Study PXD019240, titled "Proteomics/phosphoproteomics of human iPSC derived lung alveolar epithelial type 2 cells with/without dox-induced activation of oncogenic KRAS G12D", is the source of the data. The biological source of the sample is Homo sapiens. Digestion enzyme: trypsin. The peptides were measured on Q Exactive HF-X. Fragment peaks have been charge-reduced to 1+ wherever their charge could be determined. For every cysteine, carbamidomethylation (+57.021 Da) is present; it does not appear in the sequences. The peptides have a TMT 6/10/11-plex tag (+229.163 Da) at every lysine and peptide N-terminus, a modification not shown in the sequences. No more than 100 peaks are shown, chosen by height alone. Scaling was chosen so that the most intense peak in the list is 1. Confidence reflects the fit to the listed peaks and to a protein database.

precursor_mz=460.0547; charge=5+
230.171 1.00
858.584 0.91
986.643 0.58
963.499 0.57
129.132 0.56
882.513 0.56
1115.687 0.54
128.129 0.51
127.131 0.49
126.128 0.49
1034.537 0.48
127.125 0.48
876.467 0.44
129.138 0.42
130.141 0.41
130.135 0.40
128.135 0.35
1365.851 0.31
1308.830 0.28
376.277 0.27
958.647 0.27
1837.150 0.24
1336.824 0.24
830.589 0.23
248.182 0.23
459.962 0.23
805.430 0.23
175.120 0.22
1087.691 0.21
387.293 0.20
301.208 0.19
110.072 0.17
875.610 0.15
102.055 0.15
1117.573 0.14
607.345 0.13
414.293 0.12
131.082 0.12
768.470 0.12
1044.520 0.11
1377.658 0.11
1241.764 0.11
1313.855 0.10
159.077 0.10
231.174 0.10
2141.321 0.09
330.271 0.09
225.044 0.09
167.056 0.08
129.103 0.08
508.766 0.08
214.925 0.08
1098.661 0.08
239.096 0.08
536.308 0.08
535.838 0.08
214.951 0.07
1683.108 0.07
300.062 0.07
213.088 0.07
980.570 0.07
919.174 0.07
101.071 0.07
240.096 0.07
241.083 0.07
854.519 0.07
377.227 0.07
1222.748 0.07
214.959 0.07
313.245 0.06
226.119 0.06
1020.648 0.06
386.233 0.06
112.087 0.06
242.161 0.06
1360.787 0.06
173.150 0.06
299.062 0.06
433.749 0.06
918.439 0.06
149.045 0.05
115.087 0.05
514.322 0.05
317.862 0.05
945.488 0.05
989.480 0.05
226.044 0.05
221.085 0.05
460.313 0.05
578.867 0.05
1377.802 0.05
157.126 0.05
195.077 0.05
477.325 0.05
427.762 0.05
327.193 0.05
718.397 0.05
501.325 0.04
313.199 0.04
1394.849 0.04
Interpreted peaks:
  230.171 tag ion
  858.584 b4
  986.643 b5
  963.499 y9
  129.132 tag reporter
  1115.687 b6
  128.129 tag reporter
  127.131 tag reporter
  126.128 tag reporter
  1034.537 y10
  127.125 tag reporter
  876.467 y8
  129.138 tag reporter
  130.141 tag reporter
  130.135 tag reporter
  128.135 tag reporter
  958.647 a5
  830.589 a4
  805.430 y7
  175.120 y1
  1087.691 a6
  301.208 b1
  102.055 E immonium
  1117.573 y11-CH4SO
  414.293 b2
  231.174 tag ion 13C
  508.766 y10-H2O^2
  1098.661 b6-NH3
  101.071 Q immonium
  112.087 R-NH3 immonium
  945.488 y9-H2O
  718.397 y6
  501.325 b3
Peptide: ALSKQEM[+15.9949]ASASSSQR[+28.0313]GR
Estimated confidence: 0.80
Neutral mass: 2295.237 Da